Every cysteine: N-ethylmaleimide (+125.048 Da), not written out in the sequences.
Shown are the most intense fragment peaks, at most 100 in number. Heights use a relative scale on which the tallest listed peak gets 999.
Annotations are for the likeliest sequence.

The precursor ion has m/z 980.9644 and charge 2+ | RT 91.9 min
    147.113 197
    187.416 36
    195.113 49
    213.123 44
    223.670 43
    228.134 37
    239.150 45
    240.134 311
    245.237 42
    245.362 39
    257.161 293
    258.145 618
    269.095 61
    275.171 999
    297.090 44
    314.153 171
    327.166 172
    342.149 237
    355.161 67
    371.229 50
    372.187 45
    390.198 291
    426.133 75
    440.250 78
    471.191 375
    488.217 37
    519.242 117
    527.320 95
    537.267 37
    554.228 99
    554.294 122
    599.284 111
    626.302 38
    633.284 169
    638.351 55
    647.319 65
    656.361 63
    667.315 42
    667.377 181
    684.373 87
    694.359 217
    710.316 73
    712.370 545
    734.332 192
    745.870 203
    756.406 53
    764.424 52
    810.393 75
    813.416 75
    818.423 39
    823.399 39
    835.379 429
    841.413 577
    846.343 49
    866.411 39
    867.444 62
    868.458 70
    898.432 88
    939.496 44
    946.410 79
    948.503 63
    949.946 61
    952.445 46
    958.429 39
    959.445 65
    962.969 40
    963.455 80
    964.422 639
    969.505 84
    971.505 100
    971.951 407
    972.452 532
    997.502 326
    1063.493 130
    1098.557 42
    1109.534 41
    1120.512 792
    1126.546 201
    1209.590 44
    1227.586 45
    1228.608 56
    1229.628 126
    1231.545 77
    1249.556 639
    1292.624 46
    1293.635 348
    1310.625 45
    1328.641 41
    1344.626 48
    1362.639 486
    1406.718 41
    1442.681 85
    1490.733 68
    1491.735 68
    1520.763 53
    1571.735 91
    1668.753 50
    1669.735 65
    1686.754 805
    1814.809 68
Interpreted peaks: 147.11 -> y1 +K, 275.17 -> y2 +Q, 390.20 -> y3 +D, 519.24 -> y4 +E, 633.28 -> y5 +N, 734.33 -> y6 +T, 835.38 -> y7 +T, 964.42 -> y8 +E, 1063.49 -> y9 +V, 1120.51 -> y10 +G, 1249.56 -> y11 +E, 1362.64 -> y12 +L, 1490.73 -> y13 +K, 745.87 -> y13++, 810.39 -> y14++ +E, 342.15 -> b2 +CI, 471.19 -> b3 +E, 599.28 -> b4 +K, 712.37 -> b5 +L, 841.41 -> b6 +E, 898.43 -> b7 +G, 997.50 -> b8 +V, 1126.55 -> b9 +E, 1227.59 -> b10 +T, 1328.64 -> b11 +T, 1442.68 -> b12 +N, 1571.74 -> b13 +E, 1686.75 -> b14 +D, 1814.81 -> b15 +Q, 257.16 -> y2-H2O, 258.15 -> y2-NH3, 372.19 -> y3-H2O, 946.41 -> y8-H2O, 1231.55 -> y11-H2O, 1344.63 -> y12-H2O, 694.36 -> b5-H2O, 823.40 -> b6-H2O, 1209.59 -> b10-H2O, 1310.63 -> b11-H2O, 1668.75 -> b14-H2O, 1669.74 -> b14-NH3, 314.15 -> a2, 684.37 -> a5, 813.42 -> a6, 969.51 -> a8, 1098.56 -> a9, 971.95 -> precursor-H2O++, 972.45 -> precursor-NH3++, 371.23 -> int IEK, 1491.74 -> y13 13C
Hits:
1. CIEKLEGVETTNEDQK 0.99
Modified residues: only the fixed ones
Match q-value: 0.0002
Taxon: Drosophila melanogaster
Measured neutral mass: 1959.914 Da

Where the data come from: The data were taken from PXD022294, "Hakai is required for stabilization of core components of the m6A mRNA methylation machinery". Sampled organism(s): Drosophila melanogaster. Recorded for this sample: strain: S2R+; material: cells; silac mix: Hakai knockdown (heavy) vs lacZ control knockdown (light), forward. Protein digestion was performed with trypsin. Data were collected with HCD fragmentation on Q Exactive Plus.